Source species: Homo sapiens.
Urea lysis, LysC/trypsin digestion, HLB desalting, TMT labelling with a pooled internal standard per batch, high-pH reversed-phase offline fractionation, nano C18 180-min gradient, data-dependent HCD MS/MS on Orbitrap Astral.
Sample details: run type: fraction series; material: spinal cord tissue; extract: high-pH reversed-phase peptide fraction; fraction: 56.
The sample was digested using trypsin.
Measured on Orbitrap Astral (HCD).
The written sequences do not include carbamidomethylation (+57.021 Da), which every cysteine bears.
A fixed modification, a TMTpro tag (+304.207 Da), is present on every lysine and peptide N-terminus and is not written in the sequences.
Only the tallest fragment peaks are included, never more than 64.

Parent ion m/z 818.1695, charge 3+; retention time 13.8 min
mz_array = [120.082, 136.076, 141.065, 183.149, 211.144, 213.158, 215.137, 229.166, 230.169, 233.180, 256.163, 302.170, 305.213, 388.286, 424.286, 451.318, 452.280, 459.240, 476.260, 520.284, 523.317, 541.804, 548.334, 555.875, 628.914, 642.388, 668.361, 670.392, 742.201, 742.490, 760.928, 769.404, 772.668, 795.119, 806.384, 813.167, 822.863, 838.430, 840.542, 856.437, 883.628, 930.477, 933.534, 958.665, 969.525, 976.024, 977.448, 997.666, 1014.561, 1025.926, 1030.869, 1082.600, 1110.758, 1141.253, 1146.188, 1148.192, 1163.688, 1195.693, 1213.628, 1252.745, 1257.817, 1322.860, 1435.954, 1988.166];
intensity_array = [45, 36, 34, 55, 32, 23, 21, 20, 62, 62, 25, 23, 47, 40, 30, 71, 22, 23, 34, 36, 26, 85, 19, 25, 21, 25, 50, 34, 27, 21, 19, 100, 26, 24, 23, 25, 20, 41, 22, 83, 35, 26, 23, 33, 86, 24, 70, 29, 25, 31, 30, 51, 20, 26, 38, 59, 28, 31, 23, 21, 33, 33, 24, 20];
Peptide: FTDTSIILFLNKK
Probability: 0.99
Molecular formula: C97[13C]21H193N19[15N]6O29 | Precursor error: -2.3 ppm | Share of listed intensity explained: 37% | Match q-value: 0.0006 | Specificity: one end was not made by the enzyme | Order not fixed by the main ion series: T2-D3
Ion assignments:
769.404  b4+
969.525  b6+
856.437  b5+
451.318  y1+
1082.600  b7+
668.361  b3+
305.213  cleaved tag
120.082  F immonium
838.430  b5-H2O+
883.628  y2+
1257.817  y5+
1195.693  b8+
424.286  a1+
997.666  y3+
555.875  y4++
302.170  TSI internal
452.280  b1+
742.490  y7++
1110.758  y4+